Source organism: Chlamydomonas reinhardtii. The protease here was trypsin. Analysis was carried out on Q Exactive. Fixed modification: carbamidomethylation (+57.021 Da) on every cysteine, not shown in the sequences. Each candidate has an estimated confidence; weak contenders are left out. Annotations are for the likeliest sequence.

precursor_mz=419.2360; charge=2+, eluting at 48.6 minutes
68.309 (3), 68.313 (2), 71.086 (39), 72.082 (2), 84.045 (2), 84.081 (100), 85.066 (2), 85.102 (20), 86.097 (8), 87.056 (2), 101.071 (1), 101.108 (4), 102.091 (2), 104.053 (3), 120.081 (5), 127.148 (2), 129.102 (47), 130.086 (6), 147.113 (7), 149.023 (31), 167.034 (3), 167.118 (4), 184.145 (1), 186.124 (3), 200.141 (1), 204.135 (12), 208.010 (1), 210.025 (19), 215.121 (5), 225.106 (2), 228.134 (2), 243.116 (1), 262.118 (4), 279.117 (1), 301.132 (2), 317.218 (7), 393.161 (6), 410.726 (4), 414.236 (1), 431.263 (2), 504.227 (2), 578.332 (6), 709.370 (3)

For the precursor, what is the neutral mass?
836.457 Da, found by subtracting 1.00728 from the m/z and multiplying the difference by 2.

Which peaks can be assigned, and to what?
84.081 imm. K-NH3
86.097 imm. L/I
87.056 imm. N
101.108 a1
104.053 imm. M
120.081 imm. F
129.102 y1-H2O
130.086 y1-NH3
147.113 y1
186.124 y2-H2O
204.135 y2
243.116 b2-NH3
317.218 y3
410.726 precursor-NH3²⁺
414.236 y4-NH3
431.263 y4
504.227 b4-NH3
578.332 y5
709.370 y6

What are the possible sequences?
1. KMFNLGK: confident

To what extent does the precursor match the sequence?
The calculated m/z is 419.2362, so the error is -0.5 ppm.